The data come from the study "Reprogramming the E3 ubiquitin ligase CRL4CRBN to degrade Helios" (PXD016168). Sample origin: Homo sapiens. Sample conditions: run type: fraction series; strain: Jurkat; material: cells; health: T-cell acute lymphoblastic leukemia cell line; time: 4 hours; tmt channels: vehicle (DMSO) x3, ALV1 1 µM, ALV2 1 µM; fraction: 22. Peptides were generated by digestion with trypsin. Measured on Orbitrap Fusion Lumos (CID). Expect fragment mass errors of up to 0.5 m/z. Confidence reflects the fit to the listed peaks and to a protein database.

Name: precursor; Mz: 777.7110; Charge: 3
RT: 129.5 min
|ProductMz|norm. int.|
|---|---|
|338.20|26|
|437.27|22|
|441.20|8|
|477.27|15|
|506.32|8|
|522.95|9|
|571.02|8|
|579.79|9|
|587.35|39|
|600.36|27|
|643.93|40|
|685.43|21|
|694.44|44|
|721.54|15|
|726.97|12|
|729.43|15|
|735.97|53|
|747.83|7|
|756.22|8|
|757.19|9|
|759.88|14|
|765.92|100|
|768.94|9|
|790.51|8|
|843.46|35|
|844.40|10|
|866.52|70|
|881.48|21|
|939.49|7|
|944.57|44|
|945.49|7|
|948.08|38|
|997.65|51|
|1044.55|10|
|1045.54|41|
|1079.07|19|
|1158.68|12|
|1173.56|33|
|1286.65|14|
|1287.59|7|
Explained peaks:
| m/z | ion |
|---|---|
| 338.20 | y2 +YR |
| 437.27 | y3 +V |
| 600.36 | y4 +Y |
| 729.43 | y5 +E |
| 843.46 | y6 +N |
| 944.57 | y7 +T |
| 1045.54 | y8 +T |
| 1158.68 | y9 +L |
| 579.79 | y9 2+ |
| 506.32 | b2 +(tmt)-LY |
| 721.54 | b4 +SQ |
| 881.48 | b5 +C(cam) |
| 441.20 | b5 2+ |
| 1044.55 | b6 +Y |
| 1173.56 | b7 +E |
| 587.35 | b7 2+ |
| 1286.65 | b8 +L |
| 643.93 | b8 2+ |
| 694.44 | b9 2+ +T |
| 866.52 | b12 2+ +TNE |
| 948.08 | b13 2+ +Y |
| 997.65 | b14 2+ +V |
| 1079.07 | b15 2+ +Y |
| 571.02 | y9-H2O 2+ |
| 685.43 | b9-H2O 2+ |
| 735.97 | b10-H2O 2+ |
| 522.95 | b6 2+ or y8 2+ |
| 844.40 | y6 iso1 |
| 945.49 | y7 iso1 |
Putative IDs: {"(tmt)-LYSQC(cam)YELTTNEYVYR": 0.99}
Modifications: a TMT 6/10/11-plex tag on the N-terminus and carbamidomethylation on C5 | Formula: C102[13C]4H156N23[15N]O33S | Matched intensity: 79% | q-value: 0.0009 | From protein: Glucosidase 2 subunit beta (PRKCSH, P14314) | Position in protein: 411-426 | Species: Homo sapiens | Neutral mass: 2330.111 Da | Specificity: one end was not made by the enzyme | Residues the ladder does not order: L1-Y2, S3-Q4